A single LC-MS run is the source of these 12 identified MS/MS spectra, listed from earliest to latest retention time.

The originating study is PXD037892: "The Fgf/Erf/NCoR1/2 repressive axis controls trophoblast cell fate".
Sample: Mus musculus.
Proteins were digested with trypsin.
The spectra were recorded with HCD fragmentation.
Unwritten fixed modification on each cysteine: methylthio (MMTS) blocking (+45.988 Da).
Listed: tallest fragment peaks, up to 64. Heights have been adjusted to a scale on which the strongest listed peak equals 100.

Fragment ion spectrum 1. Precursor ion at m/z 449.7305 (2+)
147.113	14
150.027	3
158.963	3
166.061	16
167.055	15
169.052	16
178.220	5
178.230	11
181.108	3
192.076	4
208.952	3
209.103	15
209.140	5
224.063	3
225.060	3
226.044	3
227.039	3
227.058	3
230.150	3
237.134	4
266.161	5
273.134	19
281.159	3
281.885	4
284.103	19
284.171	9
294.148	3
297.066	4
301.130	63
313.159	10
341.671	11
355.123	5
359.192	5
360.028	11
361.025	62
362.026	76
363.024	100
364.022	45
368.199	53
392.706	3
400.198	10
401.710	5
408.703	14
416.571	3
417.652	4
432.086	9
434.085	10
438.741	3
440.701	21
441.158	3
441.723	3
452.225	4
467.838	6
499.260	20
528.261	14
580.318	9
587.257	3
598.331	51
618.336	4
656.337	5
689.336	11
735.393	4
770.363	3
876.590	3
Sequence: YHVSQHK
Chance of being right: 0.98
Monoisotopic mass: 897.4457 Da
From protein: Zinc finger and BTB domain containing 39 (Zbtb39, Q6PDK0)
Organism: Mus musculus
Measured neutral mass: 897.446 Da
Order taken from the database: S4-Q5
Peak labels: [(301.13, "b2+"), (368.20, "y6++"), (598.33, "y5+"), (499.26, "y4+"), (273.13, "a2+"), (147.11, "y1+"), (400.20, "b3+"), (284.17, "y2+"), (580.32, "y5-H2O+"), (359.19, "y6-H2O++"), (266.16, "y2-H2O+"), (452.23, "int. HVSQ"), (735.39, "y6+")]

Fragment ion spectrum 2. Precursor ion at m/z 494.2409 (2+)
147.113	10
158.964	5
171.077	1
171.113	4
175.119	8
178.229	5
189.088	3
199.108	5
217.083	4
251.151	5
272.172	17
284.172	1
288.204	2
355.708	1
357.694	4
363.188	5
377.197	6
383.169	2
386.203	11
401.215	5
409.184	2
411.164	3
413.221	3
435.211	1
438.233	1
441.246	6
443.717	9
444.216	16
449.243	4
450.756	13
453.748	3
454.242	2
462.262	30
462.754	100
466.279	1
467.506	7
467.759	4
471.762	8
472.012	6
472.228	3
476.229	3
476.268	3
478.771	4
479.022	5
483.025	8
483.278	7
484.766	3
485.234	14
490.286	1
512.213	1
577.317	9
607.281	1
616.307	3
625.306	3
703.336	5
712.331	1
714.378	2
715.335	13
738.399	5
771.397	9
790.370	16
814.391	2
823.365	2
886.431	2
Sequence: TDGHTLSEK
Chance of being right: 0.99
Monoisotopic mass: 986.4669 Da
From protein: CCR4-NOT transcription complex subunit 2 (Cnot2, Q8C5L3)
Organism: Mus musculus
Measured neutral mass: 986.467 Da
Order taken from the database: none
Peak labels: [(485.23, "p-H2O++"), (386.20, "y7++"), (147.11, "y1+"), (771.40, "y7+"), (443.72, "y8++"), (577.32, "y5+"), (377.20, "y7-H2O++"), (363.19, "y3+"), (217.08, "b2+"), (357.69, "y6++"), (189.09, "a2+"), (625.31, "b6+"), (476.27, "y4+"), (411.16, "b4+"), (714.38, "y6+"), (383.17, "a4+"), (886.43, "y8+"), (823.37, "b8-H2O+"), (712.33, "b7+"), (512.21, "b5+"), (435.21, "y8-NH3++"), (607.28, "b6-H2O+")]

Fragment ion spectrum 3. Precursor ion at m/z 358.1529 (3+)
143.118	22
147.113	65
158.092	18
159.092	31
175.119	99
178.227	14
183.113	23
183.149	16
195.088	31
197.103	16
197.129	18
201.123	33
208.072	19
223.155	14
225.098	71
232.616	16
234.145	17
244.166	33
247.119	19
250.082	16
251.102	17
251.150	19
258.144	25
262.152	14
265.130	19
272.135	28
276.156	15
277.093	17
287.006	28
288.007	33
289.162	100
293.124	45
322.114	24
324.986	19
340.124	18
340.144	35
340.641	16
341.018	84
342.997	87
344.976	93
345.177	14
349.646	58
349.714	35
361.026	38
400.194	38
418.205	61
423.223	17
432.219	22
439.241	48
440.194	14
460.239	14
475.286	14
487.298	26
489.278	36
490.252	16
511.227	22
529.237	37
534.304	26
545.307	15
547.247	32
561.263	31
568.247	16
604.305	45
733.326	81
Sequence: DSHWEENR
Chance of being right: 0.99
Monoisotopic mass: 1071.4370 Da
From protein: MKIAA3013 protein (Scaf11, Q6ZPE9)
Organism: Mus musculus
Measured neutral mass: 1071.437 Da
Order taken from the database: D1-H3
Peak labels: [(289.16, "y2+"), (175.12, "y1+"), (733.33, "y5+"), (418.21, "y3+"), (400.19, "y3-H2O+"), (529.24, "y4-H2O+"), (547.25, "y4+"), (159.09, "immonium W"), (272.14, "y2-NH3+"), (322.11, "b3-H2O+"), (340.12, "b3+"), (158.09, "y1-NH3+")]

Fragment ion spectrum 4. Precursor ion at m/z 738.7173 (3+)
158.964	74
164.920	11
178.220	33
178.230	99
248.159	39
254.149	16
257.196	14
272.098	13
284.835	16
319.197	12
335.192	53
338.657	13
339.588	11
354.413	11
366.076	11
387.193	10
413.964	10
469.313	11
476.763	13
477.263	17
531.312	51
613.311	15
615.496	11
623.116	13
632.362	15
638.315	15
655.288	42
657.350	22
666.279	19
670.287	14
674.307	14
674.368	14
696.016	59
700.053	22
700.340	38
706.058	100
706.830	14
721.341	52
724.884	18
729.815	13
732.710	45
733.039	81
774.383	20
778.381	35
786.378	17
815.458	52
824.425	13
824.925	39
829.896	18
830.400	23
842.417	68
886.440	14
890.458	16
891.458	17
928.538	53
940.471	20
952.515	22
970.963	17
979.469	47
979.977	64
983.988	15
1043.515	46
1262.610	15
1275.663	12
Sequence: KKGEISAGSTSSEHGVQPVSTK
Chance of being right: 0.99
Monoisotopic mass: 2213.1288 Da
From protein: Transcriptional protein SWT1 (Swt1, Q9DBQ9)
Organism: Mus musculus
Measured neutral mass: 2213.130 Da
Order taken from the database: G3-E4, A7-E13, G15-V16, P18-V19, T21-K22
Peak labels: [(733.04, "p-NH3+++"), (842.42, "b17++"), (979.98, "y20++ 13C"), (696.02, "y21+++"), (335.19, "y3+"), (815.46, "y8+"), (531.31, "y5+"), (979.47, "y20++"), (1043.52, "y21++"), (732.71, "p-H2O+++"), (248.16, "y2+"), (700.34, "b14++"), (778.38, "b16++"), (830.40, "y17++ 13C"), (952.52, "y9+"), (940.47, "b19++"), (829.90, "y17++"), (786.38, "y16++"), (970.96, "y20-NH3++"), (983.99, "b20++"), (1262.61, "b13+"), (886.44, "y18++"), (257.20, "b2+"), (476.76, "y9++")]

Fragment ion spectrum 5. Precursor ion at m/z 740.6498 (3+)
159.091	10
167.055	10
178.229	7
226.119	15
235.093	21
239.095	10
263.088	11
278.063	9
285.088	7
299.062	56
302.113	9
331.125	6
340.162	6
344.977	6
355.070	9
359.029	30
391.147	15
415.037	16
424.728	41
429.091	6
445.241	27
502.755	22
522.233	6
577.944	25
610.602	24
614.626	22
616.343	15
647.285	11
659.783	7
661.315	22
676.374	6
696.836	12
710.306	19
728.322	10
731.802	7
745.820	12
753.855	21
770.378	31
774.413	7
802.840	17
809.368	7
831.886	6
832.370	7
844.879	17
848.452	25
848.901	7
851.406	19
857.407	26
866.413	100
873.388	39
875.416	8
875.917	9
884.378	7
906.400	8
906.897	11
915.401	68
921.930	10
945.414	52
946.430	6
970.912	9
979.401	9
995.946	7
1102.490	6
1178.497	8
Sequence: GGDTGSGCGPGRPEGDSAPAATTR
Chance of being right: 0.90
Monoisotopic mass: 2218.9331 Da
From protein: VCP nuclear cofactor family member 1 (Vcf1, A2A6P4)
Organism: Mus musculus
Measured neutral mass: 2218.928 Da
Order taken from the database: G1-D3, G5-S6, G9-D16, S17-A18, P19-R24
Peak labels: [(945.41, "y20++"), (873.39, "y18++"), (770.38, "y16++"), (844.88, "y17++"), (616.34, "y6+"), (995.95, "y21++"), (774.41, "y8+"), (331.13, "b4+")]

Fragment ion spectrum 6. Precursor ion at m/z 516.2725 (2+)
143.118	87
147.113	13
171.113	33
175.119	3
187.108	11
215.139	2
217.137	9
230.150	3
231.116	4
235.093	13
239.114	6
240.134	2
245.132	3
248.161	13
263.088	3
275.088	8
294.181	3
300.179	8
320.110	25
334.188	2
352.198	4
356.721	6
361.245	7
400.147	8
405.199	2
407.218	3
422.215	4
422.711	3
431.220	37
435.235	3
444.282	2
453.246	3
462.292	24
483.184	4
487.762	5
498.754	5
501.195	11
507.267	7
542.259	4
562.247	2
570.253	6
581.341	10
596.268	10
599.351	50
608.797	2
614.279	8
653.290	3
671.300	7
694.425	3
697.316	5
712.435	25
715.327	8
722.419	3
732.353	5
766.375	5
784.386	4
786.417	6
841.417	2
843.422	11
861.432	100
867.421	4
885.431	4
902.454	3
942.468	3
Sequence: GICIHTLTK
Chance of being right: 0.99
Monoisotopic mass: 1030.5304 Da
From protein: F-box-like/WD repeat-containing protein TBL1XR1 (Tbl1xr1, Q8BHJ5)
Organism: Mus musculus
Measured neutral mass: 1030.530 Da
Order taken from the database: none
Peak labels: [(861.43, "y7+"), (143.12, "a2+"), (599.35, "y5+"), (431.22, "y7++"), (171.11, "b2+"), (712.44, "y6+"), (320.11, "b3+"), (462.29, "y4+"), (147.11, "y1+"), (235.09, "int. IC-CO"), (248.16, "y2+"), (843.42, "y7-H2O+"), (501.20, "int. CIHT"), (581.34, "y5-H2O+"), (300.18, "y5++"), (400.15, "int. CIH"), (507.27, "p-H2O++"), (671.30, "b6+"), (361.25, "y3+"), (570.25, "b5+"), (356.72, "y6++"), (239.11, "int. HT"), (487.76, "y8++"), (766.38, "b7-H2O+"), (784.39, "b7+"), (885.43, "b8+"), (542.26, "a5+"), (867.42, "b8-H2O+"), (422.22, "y7-H2O++"), (352.20, "int. IHT"), (453.25, "int. HTLT"), (653.29, "b6-H2O+"), (230.15, "y2-H2O+"), (263.09, "int. IC"), (422.71, "y7-NH3++"), (694.43, "y6-H2O+"), (444.28, "y4-H2O+"), (215.14, "int. TL"), (334.19, "int. IHT-H2O")]

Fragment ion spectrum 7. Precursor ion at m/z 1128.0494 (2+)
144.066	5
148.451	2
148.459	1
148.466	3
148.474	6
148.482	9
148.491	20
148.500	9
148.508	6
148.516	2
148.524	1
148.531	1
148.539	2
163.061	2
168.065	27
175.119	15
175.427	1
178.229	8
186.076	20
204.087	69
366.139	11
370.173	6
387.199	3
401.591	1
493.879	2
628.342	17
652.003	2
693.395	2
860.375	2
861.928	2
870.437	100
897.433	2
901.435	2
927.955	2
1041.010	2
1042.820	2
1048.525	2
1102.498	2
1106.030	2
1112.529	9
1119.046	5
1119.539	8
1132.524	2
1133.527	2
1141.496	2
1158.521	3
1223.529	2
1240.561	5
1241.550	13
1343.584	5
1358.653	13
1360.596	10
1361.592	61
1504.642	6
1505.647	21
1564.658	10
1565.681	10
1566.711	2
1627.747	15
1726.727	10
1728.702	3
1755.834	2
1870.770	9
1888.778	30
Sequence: VTAEDPQRPSSSVGTDQLPDR
Chance of being right: 0.90
Monoisotopic mass: 2254.0826 Da
From protein: Probable helicase senataxin (Setx, A2AKX3)
Organism: Mus musculus
Measured neutral mass: 2254.084 Da
Order taken from the database: V1-E4, P6-R8, P9-V13, G14-D16, P19-D20
Peak labels: [(870.44, "y16++"), (628.34, "y5+"), (1627.75, "b16+"), (175.12, "y1+"), (1358.65, "y13+"), (1119.54, "p-NH3++"), (370.17, "y3-NH3+"), (1119.05, "p-H2O++"), (387.20, "y3+"), (897.43, "b8+"), (861.93, "y16-NH3++"), (1755.83, "b17+"), (901.44, "y8+"), (1041.01, "b20++"), (927.96, "y17++")]

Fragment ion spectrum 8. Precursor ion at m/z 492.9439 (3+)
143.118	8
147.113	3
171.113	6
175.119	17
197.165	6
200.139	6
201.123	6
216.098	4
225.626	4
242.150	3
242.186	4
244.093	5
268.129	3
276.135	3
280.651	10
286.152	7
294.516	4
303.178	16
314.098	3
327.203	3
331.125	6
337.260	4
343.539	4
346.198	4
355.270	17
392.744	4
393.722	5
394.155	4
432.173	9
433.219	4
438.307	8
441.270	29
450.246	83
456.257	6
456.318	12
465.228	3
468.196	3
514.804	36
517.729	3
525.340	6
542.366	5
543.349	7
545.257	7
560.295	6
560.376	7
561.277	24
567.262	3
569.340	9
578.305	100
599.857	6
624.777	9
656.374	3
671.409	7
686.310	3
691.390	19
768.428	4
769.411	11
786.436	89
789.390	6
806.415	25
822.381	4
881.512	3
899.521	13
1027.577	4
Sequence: KLLTSQDLQFQR
Chance of being right: 0.99
Monoisotopic mass: 1475.8096 Da
From protein: Probable helicase senataxin (Setx, A2AKX3)
Organism: Mus musculus
Measured neutral mass: 1475.810 Da
Order taken from the database: K1-L2
Peak labels: [(578.31, "y4+"), (786.44, "b7+"), (450.25, "y3+"), (806.42, "y6+"), (561.28, "y4-NH3+"), (691.39, "y5+"), (355.27, "b3+"), (175.12, "y1+"), (303.18, "y2+"), (899.52, "b8+"), (456.32, "b4+"), (769.41, "b7-NH3+"), (432.17, "int. TSQD"), (438.31, "b4-H2O+"), (543.35, "b5+"), (286.15, "y2-NH3+"), (671.41, "b6+"), (525.34, "b5-H2O+"), (560.30, "y4-H2O+"), (331.13, "int. SQD"), (789.39, "y6-NH3+"), (393.72, "b7++"), (244.09, "int. QD"), (1027.58, "b9+"), (242.19, "b2+"), (225.63, "y3++"), (768.43, "b7-H2O+"), (433.22, "y3-NH3+"), (346.20, "y5++"), (337.26, "b3-H2O+"), (216.10, "int. SQ"), (242.15, "int. LQ"), (327.20, "b6-H2O++"), (881.51, "b8-H2O+"), (276.14, "int. QF")]

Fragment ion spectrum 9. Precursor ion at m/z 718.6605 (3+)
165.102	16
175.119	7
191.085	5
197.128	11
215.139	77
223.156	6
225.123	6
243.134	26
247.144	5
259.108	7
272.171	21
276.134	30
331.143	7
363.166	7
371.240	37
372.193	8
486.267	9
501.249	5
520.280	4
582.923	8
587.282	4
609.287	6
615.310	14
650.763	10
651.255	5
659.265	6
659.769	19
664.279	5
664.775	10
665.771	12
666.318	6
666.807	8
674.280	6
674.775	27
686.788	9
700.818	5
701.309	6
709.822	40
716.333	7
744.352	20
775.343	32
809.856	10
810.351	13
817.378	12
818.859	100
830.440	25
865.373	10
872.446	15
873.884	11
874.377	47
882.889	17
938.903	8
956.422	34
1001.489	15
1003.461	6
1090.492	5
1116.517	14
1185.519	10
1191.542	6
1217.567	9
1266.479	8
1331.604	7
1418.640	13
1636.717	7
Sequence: EIFQSMSNTDEKEEDVPR
Chance of being right: 0.99
Monoisotopic mass: 2152.9583 Da
From protein: Nucleolar protein 8 (Nol8, Q3UHX0)
Organism: Mus musculus
Measured neutral mass: 2152.960 Da
Order taken from the database: E1-I2
Peak labels: [(818.86, "y14++"), (215.14, "a2+"), (874.38, "y15-NH3++"), (709.82, "y12++"), (371.24, "y3+"), (956.42, "y16++"), (775.34, "y13++"), (276.13, "int. FQ"), (243.13, "b2+"), (272.17, "y2+"), (744.35, "y6+"), (882.89, "y15++"), (1001.49, "y8+"), (872.45, "y7+"), (1116.52, "y9+"), (615.31, "y5+"), (810.35, "y14-NH3++"), (1418.64, "y12+"), (873.88, "y15-H2O++"), (197.13, "int. VP"), (809.86, "y14-H2O++"), (1217.57, "y10+"), (486.27, "y4+"), (372.19, "b3-H2O+"), (1636.72, "y14+"), (175.12, "y1+"), (1331.60, "y11+"), (363.17, "int. FQS"), (701.31, "y12-NH3++"), (225.12, "b2-H2O+"), (609.29, "y10++"), (501.25, "y8++"), (700.82, "y12-H2O++"), (587.28, "b5-H2O+")]

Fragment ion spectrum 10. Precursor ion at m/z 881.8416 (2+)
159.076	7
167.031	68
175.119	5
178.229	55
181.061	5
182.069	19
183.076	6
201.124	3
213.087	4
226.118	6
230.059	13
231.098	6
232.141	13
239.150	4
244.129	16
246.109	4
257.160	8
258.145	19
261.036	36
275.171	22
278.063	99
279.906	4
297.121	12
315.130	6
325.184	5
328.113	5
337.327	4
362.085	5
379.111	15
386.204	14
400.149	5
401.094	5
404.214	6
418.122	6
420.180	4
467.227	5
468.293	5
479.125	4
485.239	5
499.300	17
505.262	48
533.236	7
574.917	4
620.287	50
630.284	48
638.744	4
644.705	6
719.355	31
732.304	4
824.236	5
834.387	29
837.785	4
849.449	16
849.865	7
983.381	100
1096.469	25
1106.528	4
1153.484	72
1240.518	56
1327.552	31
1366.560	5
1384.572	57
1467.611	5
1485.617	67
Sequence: CQTGSSGLCDVDTEQK
Chance of being right: 0.99
Monoisotopic mass: 1761.6678 Da
From protein: RE1-silencing transcription factor (Rest, Q8VIG1)
Organism: Mus musculus
Measured neutral mass: 1761.669 Da
Order taken from the database: C1-Q2, Q15-K16
Peak labels: [(983.38, "y8+"), (278.06, "b2+"), (1153.48, "y10+"), (1485.62, "y14+"), (1384.57, "y13+"), (1240.52, "y11+"), (620.29, "y5+"), (505.26, "y4+"), (261.04, "b2-NH3+"), (1327.55, "y12+"), (719.36, "y6+"), (834.39, "y7+"), (1096.47, "y9+"), (275.17, "y2+"), (258.15, "y2-NH3+"), (379.11, "b3+"), (386.20, "y3-H2O+"), (257.16, "y2-H2O+"), (159.08, "int. TG"), (231.10, "int. TE"), (404.21, "y3+"), (418.12, "b4-H2O+"), (1366.56, "y13-H2O+"), (1467.61, "y14-H2O+"), (362.09, "b3-NH3+"), (479.13, "int. CDVD"), (246.11, "int. TGS"), (213.09, "int. TE-H2O")]

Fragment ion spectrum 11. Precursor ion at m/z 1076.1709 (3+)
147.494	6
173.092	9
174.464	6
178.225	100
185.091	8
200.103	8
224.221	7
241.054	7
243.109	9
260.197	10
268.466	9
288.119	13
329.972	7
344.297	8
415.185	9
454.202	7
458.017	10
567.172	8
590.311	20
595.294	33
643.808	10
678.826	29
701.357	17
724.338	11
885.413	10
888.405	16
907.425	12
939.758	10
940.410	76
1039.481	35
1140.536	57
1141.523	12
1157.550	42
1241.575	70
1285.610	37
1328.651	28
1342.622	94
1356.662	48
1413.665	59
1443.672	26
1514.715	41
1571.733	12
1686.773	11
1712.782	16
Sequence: TADLGSRPNSSAQASAGNQATTTVSEESCVLK
Chance of being right: 0.99
Monoisotopic mass: 3225.4878 Da
From protein: Little elongation complex subunit 2 (Ice2, Q3UZ18)
Organism: Mus musculus
Measured neutral mass: 3225.491 Da
Order taken from the database: T1-A2, L4-R7, P8-A12, N18-Q19, S25-E26, S28-V30, L31-K32
Peak labels: [(1342.62, "y12+"), (940.41, "y8+"), (1241.58, "y11+"), (1413.67, "y13+"), (1140.54, "y10+"), (1356.66, "b14+"), (1157.55, "b12+"), (1514.72, "b16+"), (1285.61, "b13+"), (1039.48, "y9+"), (595.29, "y5+"), (678.83, "b14++"), (1328.65, "a14+"), (1443.67, "b15+"), (701.36, "b7+"), (1712.78, "y16+"), (288.12, "b3+"), (1571.73, "b17+"), (907.43, "b19++"), (724.34, "y6+"), (260.20, "y2+"), (243.11, "int. NQ"), (173.09, "b2+"), (200.10, "int. AQ")]

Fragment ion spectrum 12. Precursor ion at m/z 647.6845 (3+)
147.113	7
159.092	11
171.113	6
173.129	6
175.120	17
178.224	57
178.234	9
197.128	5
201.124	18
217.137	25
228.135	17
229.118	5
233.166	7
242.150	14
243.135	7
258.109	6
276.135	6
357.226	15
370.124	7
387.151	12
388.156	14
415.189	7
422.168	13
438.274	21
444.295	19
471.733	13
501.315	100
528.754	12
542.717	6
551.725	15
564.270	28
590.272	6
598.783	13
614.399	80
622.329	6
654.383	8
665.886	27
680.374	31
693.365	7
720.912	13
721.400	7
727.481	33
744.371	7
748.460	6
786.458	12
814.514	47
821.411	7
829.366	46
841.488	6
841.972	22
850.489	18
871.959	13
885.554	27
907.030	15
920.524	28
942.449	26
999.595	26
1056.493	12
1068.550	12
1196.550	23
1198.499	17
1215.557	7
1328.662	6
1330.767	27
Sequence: RLSPPECLNASLLGGVLR
Chance of being right: 0.99
Monoisotopic mass: 1940.0336 Da
Measured neutral mass: 1940.032 Da
Order taken from the database: R1-S3, P4-E6, G15-L17
Peak labels: [(501.32, "y5+"), (614.40, "y6+"), (814.51, "y8+"), (829.37, "b7+"), (727.48, "y7+"), (680.37, "b6+"), (564.27, "b10++"), (885.55, "y9+"), (942.45, "b8+"), (999.60, "y10+"), (1196.55, "b11-H2O+"), (444.30, "y4+"), (201.12, "int. LS"), (175.12, "y1+"), (228.14, "int. LN"), (357.23, "b3+"), (471.73, "b8++"), (598.78, "b11-H2O++"), (528.75, "b9++"), (1056.49, "b9+"), (415.19, "b7++"), (171.11, "int. LG"), (173.13, "int. LS-CO"), (622.33, "y12-H2O++")]